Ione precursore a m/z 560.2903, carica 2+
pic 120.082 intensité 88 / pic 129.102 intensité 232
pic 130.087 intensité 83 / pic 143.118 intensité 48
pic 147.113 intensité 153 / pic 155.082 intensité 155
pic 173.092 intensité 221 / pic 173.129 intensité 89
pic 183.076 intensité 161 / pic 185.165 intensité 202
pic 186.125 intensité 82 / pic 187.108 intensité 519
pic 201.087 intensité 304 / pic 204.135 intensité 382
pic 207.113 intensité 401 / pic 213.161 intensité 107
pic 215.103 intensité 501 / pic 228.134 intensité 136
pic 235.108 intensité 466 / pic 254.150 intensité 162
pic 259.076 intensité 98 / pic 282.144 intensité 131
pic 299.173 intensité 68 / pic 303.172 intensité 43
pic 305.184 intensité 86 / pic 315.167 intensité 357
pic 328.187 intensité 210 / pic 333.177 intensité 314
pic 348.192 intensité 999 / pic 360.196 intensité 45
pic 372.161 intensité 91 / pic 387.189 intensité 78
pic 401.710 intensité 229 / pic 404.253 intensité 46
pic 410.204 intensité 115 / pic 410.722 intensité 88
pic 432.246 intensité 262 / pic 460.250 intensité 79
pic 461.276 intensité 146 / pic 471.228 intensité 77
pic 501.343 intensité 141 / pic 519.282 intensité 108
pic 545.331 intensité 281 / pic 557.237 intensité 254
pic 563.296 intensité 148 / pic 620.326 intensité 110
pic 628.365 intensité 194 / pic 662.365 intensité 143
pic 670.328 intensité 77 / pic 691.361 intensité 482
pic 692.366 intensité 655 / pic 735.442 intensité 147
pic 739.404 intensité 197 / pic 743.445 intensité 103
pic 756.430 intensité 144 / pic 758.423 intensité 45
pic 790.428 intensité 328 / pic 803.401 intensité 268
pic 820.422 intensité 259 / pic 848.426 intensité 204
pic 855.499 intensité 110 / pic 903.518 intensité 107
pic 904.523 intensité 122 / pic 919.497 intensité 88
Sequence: EAVQM[Oxidation]LVEGK (firm, 99%)
Mods: oxidation on M5
Theoretical neutral mass: 1118.5642 Da
Precursor mass error: +1.7 ppm
Share of listed intensity explained: 51%
Backbone bonds with an ion: 8 of 9
Source protein: CUE domain-containing protein 2 (CUEDC2, Q9H467)
Protein positions: 177-186
Neutral mass: 1118.566 Da
Order not shown by the fragments: E1-A2
Explained peaks: 129.102 is y1-H2O; 130.087 is y1-NH3; 147.113 is y1; 173.092 is a2; 183.076 is b2-H2O; 185.165 is internal LV-CO; 186.125 is y2-H2O; 187.108 is y2-NH3; 201.087 is b2; 204.135 is y2; 213.161 is internal LV; 228.134 is internal VQ; 282.144 is b3-H2O; 299.173 is internal AVQ; 315.167 is y3-H2O; 333.177 is y3; 360.196 is internal M[Oxidation]LV; 401.710 is y7-H2O++; 410.204 is b4-H2O; 432.246 is y4; 460.250 is y8++; 545.331 is y5; 557.237 is b5-H2O; 628.365 is y6-CH4SO; 670.328 is b6-H2O; 692.366 is y6; 756.430 is y7-CH4SO; 803.401 is y7-NH3; 820.422 is y7; 855.499 is y8-CH4SO; 919.497 is y8

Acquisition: The sample originates from Homo sapiens. The fragments were produced by HCD.